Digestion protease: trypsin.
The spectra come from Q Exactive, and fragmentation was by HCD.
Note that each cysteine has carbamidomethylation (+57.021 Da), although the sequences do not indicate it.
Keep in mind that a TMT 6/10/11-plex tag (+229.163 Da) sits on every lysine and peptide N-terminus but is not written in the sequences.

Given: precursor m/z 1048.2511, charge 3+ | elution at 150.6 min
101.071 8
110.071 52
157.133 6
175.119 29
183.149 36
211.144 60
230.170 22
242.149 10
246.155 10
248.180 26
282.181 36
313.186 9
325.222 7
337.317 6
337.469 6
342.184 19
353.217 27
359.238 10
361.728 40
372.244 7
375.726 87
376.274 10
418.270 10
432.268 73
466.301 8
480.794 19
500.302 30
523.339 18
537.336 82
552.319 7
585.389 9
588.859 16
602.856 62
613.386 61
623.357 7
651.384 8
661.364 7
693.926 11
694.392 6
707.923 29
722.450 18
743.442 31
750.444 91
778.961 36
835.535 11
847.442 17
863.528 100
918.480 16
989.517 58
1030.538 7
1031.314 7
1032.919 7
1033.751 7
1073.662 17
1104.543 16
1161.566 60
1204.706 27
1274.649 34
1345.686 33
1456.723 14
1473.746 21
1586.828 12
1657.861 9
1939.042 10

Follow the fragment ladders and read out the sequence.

The precursor has m/z 1048.2511 and charge 3+, which gives a neutral mass of 3141.731 Da.

With water plus a proton (19.018) as the starting point, the y ladder from the C-terminus reads:
y1 175.119: +156.101 = R
y2 246.155: +71.036 = A
y3 359.238: +113.083 = L/I
y ion 847.442: +488.204 = residues left unassigned
y ion 918.480: +71.038 = A
y ion 989.517: +71.037 = A
y ion 1104.543: +115.026 = D
y ion 1161.566: +57.023 = G
y ion 1274.649: +113.083 = L/I
y ion 1345.686: +71.037 = A
y ion 1473.746: +128.060 = Q
y ion 1586.828: +113.082 = L/I
y ion 1657.861: +71.033 = A
y ion 1939.042: +281.181 = residues left unassigned
Intact peptide (MH+) less the final y ion: 1203.70 = residues left unassigned

Stepping through the b ions from the N-terminus, beginning from a proton (1.007):
b2 372.244: +371.237 = perhaps A + A, after taking off the terminal +229.16
b3 500.302: +128.058 = Q
b4 613.386: +113.084 = L/I
b5 750.444: +137.058 = H
b6 863.528: +113.084 = L/I
b8 1073.662: +210.134 = a gap that could be L/I + P
b9 1204.706: +131.044 = M

So far the sequence reads {371.237}QLHL{210.134}M{281.181}ALQALGDAA{488.204}LAR, with masses in place of the unread parts. I and L are not distinguished.

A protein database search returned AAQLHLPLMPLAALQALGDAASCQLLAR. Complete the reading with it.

[TMT6plex]-AA weighs 371.237, for the gap of 371.237.
PL weighs 210.137, for the gap of 210.134.
PLA weighs 281.174, for the gap of 281.181.
SC[Carbamidomethyl]QL weighs 488.205, for the gap of 488.204.
Whole peptide: calculated 3141.736 Da, measured 3141.731.

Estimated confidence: 99%
Assigned peaks:
101.071 → imm Q
110.071 → imm H
175.119 → y1
183.149 → int LP-CO
211.144 → int LP
230.170 → whole tag
242.149 → int QL
246.155 → y2
282.181 → int PLA
313.186 → int AQL
342.184 → int PLM
353.217 → int PLAA
359.238 → y3
372.244 → b2
375.726 → b5++
432.268 → b6++
466.301 → int PLAAL
480.794 → b7++
500.302 → b3
537.336 → b8++
552.319 → int PLMPL
585.389 → a4
602.856 → b9++
613.386 → b4
623.357 → int PLMPLA
651.384 → b10++
707.923 → b11++
722.450 → a5
743.442 → b12++
750.444 → b5
778.961 → b13++
835.535 → a6
847.442 → y7
863.528 → b6
918.480 → y8
989.517 → y9
1073.662 → b8
1104.543 → y10
1161.566 → y11
1204.706 → b9
1274.649 → y12
1345.686 → y13
1456.723 → y14-NH3
1473.746 → y14
1586.828 → y15
1657.861 → y16
1939.042 → y19